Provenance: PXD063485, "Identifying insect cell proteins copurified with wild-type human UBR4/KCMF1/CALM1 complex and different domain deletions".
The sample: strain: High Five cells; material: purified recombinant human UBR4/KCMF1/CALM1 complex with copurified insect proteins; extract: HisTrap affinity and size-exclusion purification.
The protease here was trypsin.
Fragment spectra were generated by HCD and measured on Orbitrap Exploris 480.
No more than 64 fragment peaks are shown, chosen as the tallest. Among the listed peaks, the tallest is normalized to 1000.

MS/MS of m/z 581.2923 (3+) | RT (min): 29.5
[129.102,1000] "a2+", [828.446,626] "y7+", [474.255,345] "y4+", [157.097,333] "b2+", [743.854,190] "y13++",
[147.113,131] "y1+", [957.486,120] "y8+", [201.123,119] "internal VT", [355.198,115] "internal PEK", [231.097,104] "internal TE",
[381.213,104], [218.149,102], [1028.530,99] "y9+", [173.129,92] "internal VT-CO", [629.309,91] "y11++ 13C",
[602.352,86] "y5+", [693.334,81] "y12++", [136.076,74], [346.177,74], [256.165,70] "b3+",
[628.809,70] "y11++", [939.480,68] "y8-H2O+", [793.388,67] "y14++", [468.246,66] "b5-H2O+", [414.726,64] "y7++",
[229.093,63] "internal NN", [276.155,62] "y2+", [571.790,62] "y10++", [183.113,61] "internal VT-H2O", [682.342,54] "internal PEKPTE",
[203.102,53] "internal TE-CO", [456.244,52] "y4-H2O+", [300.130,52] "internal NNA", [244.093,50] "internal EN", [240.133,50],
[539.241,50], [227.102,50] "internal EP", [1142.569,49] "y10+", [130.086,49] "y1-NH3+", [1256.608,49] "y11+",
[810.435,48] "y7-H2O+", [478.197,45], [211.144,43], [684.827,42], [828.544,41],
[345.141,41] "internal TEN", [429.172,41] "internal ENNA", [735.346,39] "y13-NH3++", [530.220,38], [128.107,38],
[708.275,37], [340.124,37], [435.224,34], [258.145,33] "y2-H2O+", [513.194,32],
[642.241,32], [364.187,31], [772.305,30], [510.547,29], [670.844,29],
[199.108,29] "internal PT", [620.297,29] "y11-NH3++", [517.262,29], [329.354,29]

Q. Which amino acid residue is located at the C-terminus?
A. The residue is lysine (K).

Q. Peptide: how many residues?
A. Peptide length = 16 residues.

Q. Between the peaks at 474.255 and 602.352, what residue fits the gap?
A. The gap comes to 128.097. The residue that fits is lysine (K), residue mass 128.095.

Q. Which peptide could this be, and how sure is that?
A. {"GVVTENNAEPEKPTEK": 0.99}

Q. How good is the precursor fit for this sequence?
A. Calculated m/z 581.2916 implies an error of +1.2 ppm.

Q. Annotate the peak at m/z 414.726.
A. The identity of the m/z 414.726 peak is y7++: the last 7 residues (PEKPTEK), charge 2+.

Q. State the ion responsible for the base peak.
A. At m/z 129.102 the ion is a2+, which denotes the first 2 residues (GV), charge 1+, minus CO.